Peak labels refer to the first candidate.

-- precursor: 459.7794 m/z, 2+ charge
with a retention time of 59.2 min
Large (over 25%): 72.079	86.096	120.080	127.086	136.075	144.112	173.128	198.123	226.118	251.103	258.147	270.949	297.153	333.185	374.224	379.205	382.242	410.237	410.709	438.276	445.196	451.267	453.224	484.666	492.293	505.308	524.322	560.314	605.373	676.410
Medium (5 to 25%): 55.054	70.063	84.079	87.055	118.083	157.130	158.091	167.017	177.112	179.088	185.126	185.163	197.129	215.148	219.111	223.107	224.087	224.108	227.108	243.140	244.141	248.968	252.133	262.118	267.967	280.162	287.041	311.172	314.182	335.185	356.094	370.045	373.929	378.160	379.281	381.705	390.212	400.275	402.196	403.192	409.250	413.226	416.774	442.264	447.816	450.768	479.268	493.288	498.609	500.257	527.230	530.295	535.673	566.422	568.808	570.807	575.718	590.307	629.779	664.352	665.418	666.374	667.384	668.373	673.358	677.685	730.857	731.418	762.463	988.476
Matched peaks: y3 +GFR (379.205), y4 +L (492.293), y5 +L (605.373), y6 +A (676.410), y7^2 +A (374.224), b2 +K[Carbamyl]A (243.140), b3 +A (314.182), y1-NH3 (158.091), b2-NH3 (226.118), b3-NH3 (297.153), b4-H2O (409.250), b4-NH3 (410.237), a1 (144.112), a2 (215.148), precursor-H2O^2 (450.768), precursor-NH3^2 (451.267), immonium L/I (86.096), immonium F (120.080)
Best candidate: K[Carbamyl]AALLGFR
ID confidence: leaning
Next best: [Carbamyl]-KAALLGFR [doubtful]
The peaks do not settle the modification site.
From protein: Hydroxymethylglutaryl-CoA synthase (mvaB, I3R799) | Taxon: Haloferax mediterranei

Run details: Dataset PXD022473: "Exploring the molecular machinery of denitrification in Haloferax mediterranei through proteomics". The sample is from Haloferax mediterranei ATCC 33500. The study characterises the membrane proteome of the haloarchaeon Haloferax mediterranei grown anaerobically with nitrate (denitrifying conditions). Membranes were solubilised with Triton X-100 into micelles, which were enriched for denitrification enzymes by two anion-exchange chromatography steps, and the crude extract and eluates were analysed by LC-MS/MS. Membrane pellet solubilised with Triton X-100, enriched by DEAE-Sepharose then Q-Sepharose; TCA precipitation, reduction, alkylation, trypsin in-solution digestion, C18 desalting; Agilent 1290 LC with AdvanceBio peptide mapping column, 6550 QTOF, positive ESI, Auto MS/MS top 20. Conditions of this sample: strain: R-4 (ATCC 33500); material: membrane fraction (detergent micelles); genotype: wild type; treatment: anaerobic with 50 mM nitrate (denitrifying); time: 6 days anaerobic incubation; medium: 20% salt water with 0.5% yeast extract; extract: Triton X-100 solubilised membrane proteins; method: reversed-phase peptide LC, positive ESI QTOF, Auto MS/MS. Enzyme used for proteolysis: trypsin. For these spectra the fragmentation method was CID.